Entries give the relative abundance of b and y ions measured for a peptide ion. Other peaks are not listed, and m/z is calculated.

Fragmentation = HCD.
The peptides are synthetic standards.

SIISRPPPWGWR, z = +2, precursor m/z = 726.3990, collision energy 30
175.119[33.4] "y1+"
201.123[35.0] "b2+"
314.207[5.9] "b3+"
448.232[7.0] "y7++"
557.341[67.7] "b5+"
895.457[100.0] "y7+"
1091.600[6.6] "b10+"
1277.679[6.4] "b11+"

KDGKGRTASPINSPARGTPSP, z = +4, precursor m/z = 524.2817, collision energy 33
116.071[100.0] "y1+"
203.103[3.9] "y2+"
244.129[6.2] "b2+"
300.155[1.8] "y3+"
333.517[7.8] "b10+++"
391.711[2.0] "y8++"
409.226[2.4] "b12+++"
429.246[1.7] "b4+"
438.237[5.6] "b13+++"
451.246[13.0] "b9++"
486.267[1.6] "b5+"
499.773[11.7] "b10++"
556.315[21.7] "b11++"
565.308[2.4] "b17+++"
598.990[49.9] "b18+++"
613.336[17.0] "b12++"
614.326[5.8] "y6+"
631.341[5.8] "b19+++"
642.368[2.6] "b6+"
656.852[7.5] "b13++"
660.352[46.2] "b20+++"
782.416[7.4] "y8+"
869.448[7.8] "y9+"
897.982[7.0] "b18++"
901.485[2.7] "b9+"
983.490[3.0] "y10+"
983.509[3.0] "y20++"

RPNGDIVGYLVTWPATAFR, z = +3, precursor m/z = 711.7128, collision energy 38
175.119[20.1] "y1+"
322.187[3.3] "y2+"
331.685[5.7] "y6++"
376.706[3.7] "b7++"
393.224[3.9] "y3+"
405.217[8.4] "b8++"
425.226[1.3] "b4+"
486.749[6.5] "b9++"
494.272[10.5] "y4+"
540.253[18.2] "b5+"
543.291[2.9] "b10++"
565.309[10.4] "y5+"
643.349[0.9] "b12++"
653.337[15.2] "b6+"
662.362[100.0] "y6+"
752.405[9.4] "b7+"
809.426[58.5] "b8+"
848.441[25.0] "y7+"
906.476[1.5] "b17++"
949.489[39.3] "y8+"
972.490[50.5] "b9+"
1048.557[15.5] "y9+"
1085.574[19.9] "b10+"
1161.641[1.3] "y10+"
1184.642[2.7] "b11+"
1285.690[3.7] "b12+"

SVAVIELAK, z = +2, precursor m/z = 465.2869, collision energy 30
147.113[31.7] "y1+"
187.108[46.4] "b2+"
218.150[7.5] "y2+"
258.145[18.8] "b3+"
331.234[11.7] "y3+"
460.277[10.6] "y4+"
573.361[25.0] "y5+"
672.429[22.4] "y6+"
743.466[100.0] "y7+"

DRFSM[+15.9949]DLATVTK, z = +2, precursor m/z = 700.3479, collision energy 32
147.113[41.4] "y1+"
248.160[100.0] "y2+"
272.135[5.3] "b2+"
347.229[21.8] "y3+"
384.653[5.8] "b6++"
441.195[13.3] "b7++"
448.277[17.6] "y4+"
476.713[11.2] "b8++"
506.236[2.6] "b4+"
519.314[8.9] "y5+"
527.237[14.7] "b9++"
627.295[7.6] "b11++"
632.398[15.8] "y6+"
642.834[20.1] "y11++"
653.271[4.7] "b5+"
747.425[3.1] "y7+"
768.298[42.0] "b6+"
881.382[13.1] "b7+"
952.419[34.4] "b8+"
981.492[3.9] "y9+"
1053.467[38.1] "b9+"
1128.561[3.7] "y10+"
1152.535[29.1] "b10+"
1253.583[12.1] "b11+"